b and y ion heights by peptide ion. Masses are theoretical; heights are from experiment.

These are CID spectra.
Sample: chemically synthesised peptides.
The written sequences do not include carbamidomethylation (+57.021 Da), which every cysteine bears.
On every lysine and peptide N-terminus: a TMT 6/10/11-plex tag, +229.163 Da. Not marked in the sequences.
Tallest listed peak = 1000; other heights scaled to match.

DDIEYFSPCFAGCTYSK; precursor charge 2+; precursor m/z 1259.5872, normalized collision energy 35
[376.276, 40] <y1+>
[460.224, 380] <b2+>
[463.308, 70] <y2+>
[573.308, 130] <b3+>
[626.371, 110] <y3+>
[702.351, 540] <b4+>
[727.419, 90] <y4+>
[865.414, 600] <b5+>
[887.449, 90] <y5+>
[908.915, 10] <y13++>
[944.471, 300] <y6+>
[1012.482, 570] <b6+>
[1015.508, 210] <y7+>
[1029.979, 10] <y15++>
[1099.515, 620] <b7+>
[1162.576, 150] <y8+>
[1196.567, 20] <b8+>
[1322.607, 80] <y9+>
[1356.598, 70] <b9+>
[1419.660, 1000] <y10+>
[1503.666, 80] <b10+>
[1506.692, 640] <y11+>
[1574.703, 140] <b11+>
[1631.725, 20] <b12+>
[1653.760, 270] <y12+>
[1791.756, 40] <b13+>
[1816.824, 200] <y13+>
[1892.803, 20] <b14+>
[1945.866, 100] <y14+>

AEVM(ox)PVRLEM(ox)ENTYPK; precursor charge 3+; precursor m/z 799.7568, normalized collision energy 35
[473.328, 1000] <y2+>
[635.855, 333] <b9++>
[773.406, 667] <b5+>
[962.971, 333] <b14++>

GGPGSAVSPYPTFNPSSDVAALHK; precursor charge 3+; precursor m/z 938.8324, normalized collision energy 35
[287.192, 10] <b1+>
[313.713, 20] <y3++>
[344.213, 30] <b2+>
[349.232, 30] <y4++>
[376.276, 320] <y1+>
[384.750, 70] <y5++>
[434.284, 110] <y6++>
[441.266, 50] <b3+>
[491.798, 30] <y7++>
[498.287, 30] <b4+>
[513.335, 630] <y2+>
[535.314, 40] <y8++>
[578.830, 10] <y9++>
[585.319, 90] <b5+>
[626.419, 350] <y3+>
[627.356, 640] <y10++>
[656.357, 260] <b6+>
[684.378, 190] <y11++>
[697.456, 350] <y4+>
[755.425, 730] <b7+>
[757.912, 140] <y12++>
[768.493, 420] <y5+>
[808.436, 30] <y13++>
[842.457, 720] <b8+>
[856.962, 1000] <y14++>
[867.561, 150] <y6+>
[982.588, 120] <y7+>
[987.020, 330] <y16++>
[1030.536, 220] <y17++>
[1069.620, 100] <y8+>
[1080.070, 30] <y18++>
[1102.573, 960] <b10+>
[1115.589, 40] <y19++>
[1156.652, 100] <y9+>
[1159.105, 30] <y20++>
[1187.616, 20] <y21++>
[1220.111, 310] <b23++>
[1236.142, 100] <y22++>
[1253.705, 550] <y10+>
[1264.653, 30] <y23++>
[1300.673, 120] <b12+>
[1367.748, 160] <y11+>
[1447.742, 140] <b13+>
[1514.816, 50] <y12+>
[1561.785, 280] <b14+>
[1615.864, 20] <y13+>
[1712.917, 50] <y14+>
[1745.870, 10] <b16+>
[1947.929, 30] <b18+>

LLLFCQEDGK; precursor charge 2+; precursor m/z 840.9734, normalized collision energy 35
[343.254, 310] <b1+>
[376.276, 30] <y1+>
[433.297, 1000] <y2+>
[456.338, 440] <b2+>
[548.324, 170] <y3+>
[569.422, 500] <b3+>
[677.367, 130] <y4+>
[716.491, 320] <b4+>
[805.425, 120] <y5+>
[876.521, 100] <b5+>
[965.456, 360] <y6+>
[1004.580, 90] <b6+>
[1112.524, 570] <y7+>
[1133.623, 140] <b7+>
[1225.608, 370] <y8+>
[1248.650, 970] <b8+>
[1305.671, 30] <b9+>
[1338.693, 310] <y9+>

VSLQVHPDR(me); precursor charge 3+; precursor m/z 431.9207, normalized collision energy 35
[189.135, 160] <y1+>
[269.640, 190] <y4++>
[304.162, 10] <y2+>
[319.174, 50] <y5++>
[329.239, 60] <b1+>
[383.204, 20] <y6++>
[401.214, 1000] <y3+>
[416.271, 70] <b2+>
[447.274, 230] <b6++>
[483.262, 20] <y8++>
[495.800, 60] <b7++>
[529.355, 180] <b3+>
[538.273, 310] <y4+>
[553.314, 150] <b8++>
[637.342, 120] <y5+>
[657.413, 350] <b4+>
[756.482, 470] <b5+>

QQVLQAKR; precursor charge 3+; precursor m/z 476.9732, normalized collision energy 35
[175.119, 400] <y1+>
[302.211, 133] <y3++>
[358.229, 267] <b1+>
[366.240, 133] <y4++>
[422.782, 133] <y5++>
[472.316, 133] <y6++>
[486.287, 467] <b2+>
[532.377, 67] <y2+>
[536.345, 533] <y7++>
[585.356, 600] <b3+>
[603.414, 133] <y3+>
[627.900, 1000] <b7++>
[698.440, 267] <b4+>

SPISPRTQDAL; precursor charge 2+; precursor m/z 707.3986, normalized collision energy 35
[317.202, 130] <b1+>
[318.166, 10] <y3+>
[434.266, 30] <b6++>
[484.790, 10] <b7++>
[527.339, 60] <b3+>
[549.301, 30] <y10++>
[606.333, 1000] <b9++>
[614.371, 100] <b4+>
[641.851, 90] <b10++>
[800.426, 50] <y7+>
[887.458, 50] <y8+>
[1097.595, 300] <y10+>

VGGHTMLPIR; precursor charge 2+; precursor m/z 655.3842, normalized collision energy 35
[288.203, 10] <y2+>
[329.239, 280] <b1+>
[341.198, 190] <b5++>
[385.256, 290] <y3+>
[386.260, 160] <b2+>
[406.718, 140] <b6++>
[434.247, 20] <y7++>
[443.282, 160] <b3+>
[463.260, 190] <b7++>
[491.269, 70] <y9++>
[498.340, 130] <y4+>
[511.786, 90] <b8++>
[568.328, 60] <b9++>
[580.340, 240] <b4+>
[629.380, 600] <y5+>
[681.388, 150] <b5+>
[730.428, 260] <y6+>
[812.429, 460] <b6+>
[867.487, 180] <y7+>
[924.508, 170] <y8+>
[925.513, 1000] <b7+>
[981.530, 890] <y9+>
[1022.565, 60] <b8+>
[1135.650, 310] <b9+>

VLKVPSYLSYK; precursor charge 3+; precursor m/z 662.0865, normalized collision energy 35
[313.689, 12] <y3++>
[329.239, 143] <b1+>
[376.276, 238] <y1+>
[400.294, 595] <b3++>
[442.323, 83] <b2+>
[449.828, 1000] <b4++>
[498.355, 24] <b5++>
[539.339, 190] <y2+>
[541.871, 345] <b6++>
[543.805, 36] <y7++>
[623.402, 357] <b7++>
[626.371, 536] <y3+>
[679.944, 428] <b8++>
[723.460, 202] <b9++>
[739.455, 274] <y4+>
[771.968, 95] <y9++>
[799.581, 60] <b3+>
[804.992, 71] <b10++>
[828.510, 476] <y10++>
[898.649, 131] <b4+>
[902.518, 131] <y5+>
[989.551, 60] <y6+>
[1086.603, 607] <y7+>
[1185.672, 60] <y8+>

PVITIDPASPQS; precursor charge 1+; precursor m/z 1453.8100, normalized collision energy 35
[426.291, 30] <b2+>
[539.375, 100] <b3+>
[586.283, 10] <y6+>
[640.423, 120] <b4+>
[753.507, 120] <b5+>
[868.534, 1000] <b6+>
[965.587, 20] <b7+>
[1036.624, 80] <b8+>
[1123.656, 200] <b9+>
[1348.767, 70] <b11+>

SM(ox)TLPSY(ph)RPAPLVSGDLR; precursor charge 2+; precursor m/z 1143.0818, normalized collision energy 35
[403.230, 30] <y3+>
[460.251, 30] <y4+>
[464.238, 40] <b2+>
[512.793, 20] <y10++>
[547.283, 100] <y5+>
[565.285, 80] <b3+>
[646.352, 50] <y6+>
[678.369, 320] <b4+>
[712.358, 40] <y12++>
[715.341, 30] <b10++>
[755.874, 20] <y13++>
[759.436, 30] <y7+>
[763.867, 10] <b11++>
[775.422, 20] <b5+>
[804.401, 40] <y14++>
[820.409, 100] <b12++>
[856.489, 290] <y8+>
[860.943, 70] <y15++>
[862.454, 70] <b6+>
[869.944, 30] <b13++>
[911.467, 90] <y16++>
[913.460, 60] <b14++>
[927.526, 130] <y9+>
[941.970, 100] <b15++>
[984.984, 120] <y17++>
[999.484, 140] <b16++>
[1024.579, 460] <y10+>
[1056.026, 180] <b17++>
[1105.484, 150] <b7+>
[1180.680, 30] <y11+>
[1261.585, 160] <b8+>
[1423.709, 40] <y12+>
[1429.675, 190] <b10+>
[1510.741, 160] <y13+>
[1526.728, 20] <b11+>
[1607.794, 480] <y14+>
[1639.812, 40] <b12+>
[1720.878, 70] <y15+>
[1738.880, 100] <b13+>
[1821.926, 60] <y16+>
[1825.912, 10] <b14+>
[1882.934, 10] <b15+>
[1968.961, 20] <y17+>
[1997.960, 1000] <b16+>